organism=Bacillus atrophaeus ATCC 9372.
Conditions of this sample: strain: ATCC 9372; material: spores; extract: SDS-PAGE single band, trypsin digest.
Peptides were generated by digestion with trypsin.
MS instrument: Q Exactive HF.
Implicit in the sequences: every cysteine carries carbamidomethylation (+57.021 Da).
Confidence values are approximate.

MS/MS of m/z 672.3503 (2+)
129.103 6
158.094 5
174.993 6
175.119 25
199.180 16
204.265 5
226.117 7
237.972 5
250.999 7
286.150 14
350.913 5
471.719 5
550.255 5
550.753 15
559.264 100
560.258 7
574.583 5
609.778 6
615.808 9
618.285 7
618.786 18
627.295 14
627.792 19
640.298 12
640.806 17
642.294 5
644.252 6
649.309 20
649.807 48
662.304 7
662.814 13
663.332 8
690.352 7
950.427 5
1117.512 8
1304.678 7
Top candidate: LLPQSDEERTR (prob. 90%)
PTMs: none | Calculated monoisotopic mass: 1342.6841 Da | Share of listed intensity explained: 45% | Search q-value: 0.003 | Precursor neutral mass: 1342.686 Da | Order not shown by the fragments: P3-D6, E7-T10
Fragment matches:
158.094: y1-NH3
175.119: y1
199.180: a2
226.117: int PQ
286.150: int ER
550.255: y9-H2O^2+
550.753: y9-NH3^2+
559.264: y9^2+
615.808: y10^2+
690.352: y5
1117.512: y9